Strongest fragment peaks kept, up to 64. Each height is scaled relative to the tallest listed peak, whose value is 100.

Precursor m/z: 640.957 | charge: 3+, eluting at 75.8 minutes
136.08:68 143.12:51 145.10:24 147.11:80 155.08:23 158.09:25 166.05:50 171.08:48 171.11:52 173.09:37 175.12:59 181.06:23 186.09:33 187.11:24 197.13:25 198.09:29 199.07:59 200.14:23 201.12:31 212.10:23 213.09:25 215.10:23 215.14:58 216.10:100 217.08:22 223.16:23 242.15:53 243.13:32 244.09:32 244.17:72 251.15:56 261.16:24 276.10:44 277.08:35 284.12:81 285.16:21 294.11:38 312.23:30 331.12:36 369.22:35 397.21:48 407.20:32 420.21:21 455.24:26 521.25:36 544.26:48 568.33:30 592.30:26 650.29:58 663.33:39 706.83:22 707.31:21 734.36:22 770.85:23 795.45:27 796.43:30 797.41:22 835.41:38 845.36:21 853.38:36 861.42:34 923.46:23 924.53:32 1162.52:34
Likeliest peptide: TNDQDRDSQGFIHLQM[Oxidation]
Confidence: probable
Modified residues: oxidation on M16; Formula: C78H121N25O30S; Monoisotopic mass: 1919.8432 Da; Matched intensity: 24%; Bonds covered: 7 of 15; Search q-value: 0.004; Species: Caenorhabditis elegans
Marked peaks: 166.05 is y1, 198.09 is b2-H2O, 199.07 is b2-NH3, 216.10 is b2, 276.10 is y2-H2O, 277.08 is y2-NH3, 294.11 is y2, 331.12 is b3, 407.20 is y3, 455.24 is internal-GFIH, 544.26 is y4, 853.38 is y14^2+, 861.42 is y7

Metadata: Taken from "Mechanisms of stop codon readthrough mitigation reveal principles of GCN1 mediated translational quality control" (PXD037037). The study's record names Caenorhabditis elegans and Homo sapiens. The protease used was trypsin. The fragmentation method was HCD, and the measurements were made on Q Exactive HF.